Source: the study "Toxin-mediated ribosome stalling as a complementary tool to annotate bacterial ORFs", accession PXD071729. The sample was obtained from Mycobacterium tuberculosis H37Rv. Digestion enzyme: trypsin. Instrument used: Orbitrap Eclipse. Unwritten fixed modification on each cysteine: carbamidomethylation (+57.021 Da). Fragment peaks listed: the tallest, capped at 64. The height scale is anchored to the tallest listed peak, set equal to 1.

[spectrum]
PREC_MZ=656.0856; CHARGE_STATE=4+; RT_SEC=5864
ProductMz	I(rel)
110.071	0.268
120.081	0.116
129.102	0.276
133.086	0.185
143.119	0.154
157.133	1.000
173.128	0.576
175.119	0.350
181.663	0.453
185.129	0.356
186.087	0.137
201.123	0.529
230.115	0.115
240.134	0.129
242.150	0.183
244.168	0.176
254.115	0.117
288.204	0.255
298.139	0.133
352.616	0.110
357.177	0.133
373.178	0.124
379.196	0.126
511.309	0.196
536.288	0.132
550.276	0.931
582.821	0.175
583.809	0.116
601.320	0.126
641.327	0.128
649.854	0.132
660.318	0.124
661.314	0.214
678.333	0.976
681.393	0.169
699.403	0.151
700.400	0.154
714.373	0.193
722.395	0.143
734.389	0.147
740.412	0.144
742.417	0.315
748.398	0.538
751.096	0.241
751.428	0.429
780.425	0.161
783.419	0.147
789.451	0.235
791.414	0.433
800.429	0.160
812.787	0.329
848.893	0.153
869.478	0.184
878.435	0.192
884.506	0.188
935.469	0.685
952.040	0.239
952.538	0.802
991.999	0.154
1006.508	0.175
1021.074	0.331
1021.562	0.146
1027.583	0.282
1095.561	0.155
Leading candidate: ISGDLKTQIDQVESTAGSLQGQW[Trp->Kynurenin]R
Chance of being right: 85%
Mods: oxidation to kynurenine on W23
Chemical formula: C110H181N33O41
Monoisotopic mass: 2620.3093 Da
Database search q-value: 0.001
Source protein: ESAT-6-like protein EsxB (esxB, P9WNK5)
Location: 21-44
Taxon: Mycobacterium tuberculosis
Measured neutral mass: 2620.313 Da
Peak assignments:
173.128 a2
175.119 y1
201.123 b2
230.115 int. TAG
240.134 b3-H2O
357.177 int. QID
536.288 b10(2+)
550.276 y4
649.854 b12(2+)
678.333 y5
714.373 b13(2+)
791.414 y6
935.469 y8
1006.508 y9